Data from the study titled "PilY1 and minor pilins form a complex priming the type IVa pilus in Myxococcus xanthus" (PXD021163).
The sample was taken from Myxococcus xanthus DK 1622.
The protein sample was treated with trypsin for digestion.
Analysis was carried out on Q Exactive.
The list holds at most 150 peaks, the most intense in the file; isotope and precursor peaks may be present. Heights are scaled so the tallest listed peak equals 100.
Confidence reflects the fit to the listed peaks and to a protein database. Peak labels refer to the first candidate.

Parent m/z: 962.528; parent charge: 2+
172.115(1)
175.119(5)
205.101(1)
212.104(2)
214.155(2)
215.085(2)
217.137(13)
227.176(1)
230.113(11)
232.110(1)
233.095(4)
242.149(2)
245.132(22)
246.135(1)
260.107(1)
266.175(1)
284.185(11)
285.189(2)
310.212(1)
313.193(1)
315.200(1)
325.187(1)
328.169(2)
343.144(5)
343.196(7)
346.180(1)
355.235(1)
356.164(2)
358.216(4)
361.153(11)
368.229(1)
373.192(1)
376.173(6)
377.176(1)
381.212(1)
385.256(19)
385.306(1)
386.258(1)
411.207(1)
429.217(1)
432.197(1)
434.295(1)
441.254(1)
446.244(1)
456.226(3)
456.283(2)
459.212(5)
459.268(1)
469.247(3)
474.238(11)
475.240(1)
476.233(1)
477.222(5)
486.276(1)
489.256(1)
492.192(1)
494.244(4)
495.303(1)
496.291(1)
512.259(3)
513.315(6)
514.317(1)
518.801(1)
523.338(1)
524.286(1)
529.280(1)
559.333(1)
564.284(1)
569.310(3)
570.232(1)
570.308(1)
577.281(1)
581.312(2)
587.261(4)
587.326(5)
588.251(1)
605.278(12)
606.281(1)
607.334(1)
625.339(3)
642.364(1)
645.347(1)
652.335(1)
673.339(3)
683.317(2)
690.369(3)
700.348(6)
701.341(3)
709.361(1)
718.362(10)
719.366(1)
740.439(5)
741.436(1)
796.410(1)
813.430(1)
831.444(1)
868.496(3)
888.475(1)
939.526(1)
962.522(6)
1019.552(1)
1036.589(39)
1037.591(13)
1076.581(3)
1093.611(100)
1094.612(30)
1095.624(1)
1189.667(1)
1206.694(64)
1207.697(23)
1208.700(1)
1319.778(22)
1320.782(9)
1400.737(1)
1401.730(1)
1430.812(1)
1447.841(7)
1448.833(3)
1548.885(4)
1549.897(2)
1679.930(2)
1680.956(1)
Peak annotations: 175.119 is y(1)+, 205.101 is internal MT-CO, 212.104 is internal TQ-H2O, 214.155 is internal QI-CO, 215.085 is internal MT-H2O, 217.137 is a(2)+, 227.176 is internal II, 230.113 is internal TQ, 233.095 is internal MT, 242.149 is internal QI, 245.132 is b(2)+, 246.135 is b(2)+ M+1, 325.187 is internal TQI-H2O, 328.169 is internal LMT-H2O, 343.144 is internal MTQ-H2O, 343.196 is internal TQI, 346.180 is internal LMT, 355.235 is internal QII, 361.153 is internal MTQ, 368.229 is y(3)-NH3+, 376.173 is b(3)+, 377.176 is b(3)+ M+1, 385.256 is y(3)+, 386.258 is y(3)+ M+1, 456.283 is internal TQII, 459.212 is b(4)-H2O+, 474.238 is internal LMTQ, 475.240 is internal LMTQ M+1, 477.222 is b(4)+, 495.303 is y(4)-H2O+, 496.291 is y(4)-NH3+, 513.315 is y(4)+, 514.317 is y(4)+ M+1, 518.801 is y(9)++, 524.286 is internal PAQNI, 577.281 is a(5)+, 587.261 is b(5)-H2O+, 588.251 is b(5)-NH3+, 605.278 is b(5)+, 606.281 is b(5)+ M+1, 690.369 is a(6)+, 700.348 is b(6)-H2O+, 701.341 is b(6)-NH3+, 718.362 is b(6)+, 719.366 is b(6)+ M+1, 740.439 is y(6)+, 741.436 is y(6)+ M+1, 813.430 is b(7)-H2O+, 831.444 is b(7)+, 868.496 is y(7)+, 888.475 is b(8)+, 939.526 is y(8)+, 962.522 is parent++, 1019.552 is y(9)-NH3+, 1036.589 is y(9)+, 1037.591 is y(9)+ M+1, 1076.581 is y(10)-NH3+, 1093.611 is y(10)+, 1094.612 is y(10)+ M+1, 1095.624 is y(10)+ M+2, 1189.667 is y(11)-NH3+, 1206.694 is y(11)+, 1207.697 is y(11)+ M+1, 1208.700 is y(11)+ M+2, 1319.778 is y(12)+, 1320.782 is y(12)+ M+1, 1430.812 is y(13)-NH3+, 1447.841 is y(13)+, 1448.833 is y(13)+ M+1, 1548.885 is y(14)+, 1549.897 is y(14)+ M+1, 1679.930 is y(15)+
Match: MLMTQIIGPAQNIQPIR - almost certain, 99%
Modified residues: none | Elemental formula: C84H146N24O23S2 | Explained intensity: 87% | Cleavages seen: 13 of 16 | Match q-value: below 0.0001 | From protein: Uncharacterized protein (MXAN_0735, Q1DEC2) | Residues: 381-397 | Precursor neutral mass: 1923.041 Da